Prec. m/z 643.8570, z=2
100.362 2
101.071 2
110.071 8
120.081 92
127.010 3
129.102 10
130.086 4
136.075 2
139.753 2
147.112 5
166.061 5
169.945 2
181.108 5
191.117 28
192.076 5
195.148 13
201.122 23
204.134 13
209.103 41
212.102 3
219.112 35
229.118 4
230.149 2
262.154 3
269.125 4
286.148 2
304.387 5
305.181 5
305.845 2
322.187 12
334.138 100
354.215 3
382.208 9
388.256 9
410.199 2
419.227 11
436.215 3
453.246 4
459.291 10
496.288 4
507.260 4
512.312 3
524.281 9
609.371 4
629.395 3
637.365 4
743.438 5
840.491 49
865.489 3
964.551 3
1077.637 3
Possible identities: {"FADIPNGLAALGK": 0.99}
Mods: none; Chemical formula: C59H95N15O17; Mass error: -2.8 ppm; Explained intensity: 71%; Bonds covered: 9 of 12; From protein: Uncharacterized protein (PCOR1329_LOCUS16203, A0ABN9QZ43); Termini: one end was not made by the enzyme; Order not shown by the fragments: F1-A2, G7-L8, A10-L11
Peak annotations: 334.138 (b3), 120.081 (Imm-F), 840.491 (y9), 219.112 (b2), 191.117 (a2), 201.122 (internal-DI-28), 204.134 (y2), 459.291 (y5), 129.102 (y1-18), 388.256 (y4), 382.208 (internal-IPNG), 524.281 (internal-PNGLAA), 743.438 (y8), 147.112 (y1), 269.125 (internal-PNG), 453.246 (internal-PNGLA), 229.118 (internal-DI), 130.086 (y1-17), 212.102 (internal-PN), 629.395 (y7)

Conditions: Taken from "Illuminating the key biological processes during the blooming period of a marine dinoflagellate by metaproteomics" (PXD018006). The sample analysed here came from Prorocentrum donghaiense. Sample conditions: material: cells (field phytoplankton); setting: coastal sea, dinoflagellate bloom area; extract: tryptic peptides, high-pH reversed-phase fraction. Enzymatic digestion was performed using trypsin. Measured on Q Exactive HF (HCD).